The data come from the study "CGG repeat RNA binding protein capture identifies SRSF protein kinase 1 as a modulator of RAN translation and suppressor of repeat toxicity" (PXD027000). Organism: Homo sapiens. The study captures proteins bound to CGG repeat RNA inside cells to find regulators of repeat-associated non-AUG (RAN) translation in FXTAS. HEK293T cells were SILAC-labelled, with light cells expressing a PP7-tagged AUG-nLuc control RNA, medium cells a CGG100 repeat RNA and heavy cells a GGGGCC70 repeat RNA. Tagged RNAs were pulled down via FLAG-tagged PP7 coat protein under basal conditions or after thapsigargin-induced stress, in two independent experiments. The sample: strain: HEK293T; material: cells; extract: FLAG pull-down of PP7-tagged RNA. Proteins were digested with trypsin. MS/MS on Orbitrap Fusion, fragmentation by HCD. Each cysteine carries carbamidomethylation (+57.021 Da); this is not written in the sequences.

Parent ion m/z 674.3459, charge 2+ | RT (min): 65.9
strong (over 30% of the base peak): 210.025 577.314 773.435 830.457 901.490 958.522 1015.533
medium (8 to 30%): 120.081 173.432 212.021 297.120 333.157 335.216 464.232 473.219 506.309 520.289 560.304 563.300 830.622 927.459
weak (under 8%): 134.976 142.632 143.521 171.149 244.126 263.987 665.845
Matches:
1. FGQGGAGPVGGQGPR(+6.02) (prob. 99%)
Mods: a heavy SILAC label on R15
Theoretical neutral mass: 1346.6787 Da
Error: -1.1 ppm
Cleavages seen: 8 of 14
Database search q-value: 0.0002
Protein match: Splicing factor, proline- and glutamine-rich (SFPQ, P23246)
Protein positions: 667-681
Taxon: Homo sapiens
Precursor neutral mass: 1346.677 Da
Stretches of unproven order: F1-Q3, P8-V9, G11-Q12, G13-R15
What each peak is: {"imm(F)": 120.081, "b3": 333.157, "y3": 335.216, "y5": 520.289, "y6": 577.314, "prec-NH3(2+)": 665.845, "y8": 773.435, "y9": 830.457, "y10": 901.490, "y11": 958.522, "y12": 1015.533}